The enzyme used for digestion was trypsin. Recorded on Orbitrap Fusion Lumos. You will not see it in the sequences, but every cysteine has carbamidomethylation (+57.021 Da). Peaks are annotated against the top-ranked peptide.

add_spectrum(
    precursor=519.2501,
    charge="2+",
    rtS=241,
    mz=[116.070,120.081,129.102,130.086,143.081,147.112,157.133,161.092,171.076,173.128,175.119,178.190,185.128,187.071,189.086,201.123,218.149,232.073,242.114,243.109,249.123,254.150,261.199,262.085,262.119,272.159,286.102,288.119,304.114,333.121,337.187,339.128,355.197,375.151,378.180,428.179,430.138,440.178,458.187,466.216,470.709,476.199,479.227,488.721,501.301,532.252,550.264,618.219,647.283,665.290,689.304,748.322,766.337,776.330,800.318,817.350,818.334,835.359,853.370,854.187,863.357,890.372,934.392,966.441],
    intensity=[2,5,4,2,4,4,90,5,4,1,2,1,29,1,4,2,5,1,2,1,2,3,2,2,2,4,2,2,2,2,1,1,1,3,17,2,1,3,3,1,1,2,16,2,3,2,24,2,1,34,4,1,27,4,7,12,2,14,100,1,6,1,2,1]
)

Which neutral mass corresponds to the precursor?
1036.486 Da, from (m/z − 1.00728) × 2.

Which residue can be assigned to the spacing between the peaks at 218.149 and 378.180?
With a residue mass of 160.031, cysteine (C) with carbamidomethylation matches the gap of 160.031.

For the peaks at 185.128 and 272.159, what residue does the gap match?
The match is serine (S): gap 87.031, residue mass 87.032.

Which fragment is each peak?
147.11,y1 +K
218.15,y2 +A
378.18,y3 +C
479.23,y4 +T
550.26,y5 +A
665.29,y6 +D
766.34,y7 +T
853.37,y8 +S
185.13,b2 +AL
272.16,b3 +S
129.10,y1-H2O
130.09,y1-NH3
201.12,y2-NH3
532.25,y5-H2O
647.28,y6-H2O
748.32,y7-H2O
835.36,y8-H2O
254.15,b3-H2O
355.20,b4-H2O
157.13,a2
161.09,int(ST-CO)
171.08,int(ST-H2O)
187.07,int(DA)
189.09,int(ST)
232.07,int(CA)
262.09,int(TC)
286.10,int(STD-H2O)
288.12,int(TDA)
304.11,int(STD)
333.12,int(ATC)
375.15,int(STDA)

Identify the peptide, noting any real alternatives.
ALSTDATCAK
Confidence in the match: 0.99
Next best: n/a

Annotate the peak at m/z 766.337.
Peak at m/z 766.337, assigned y7: the last 7 residues (TDATCAK), charge 1+.

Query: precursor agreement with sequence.
Error -0.3 ppm vs. calculated m/z 519.2502.

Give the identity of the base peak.
m/z 853.370 is labelled y8, which refers to the last 8 residues (STDATCAK), charge 1+.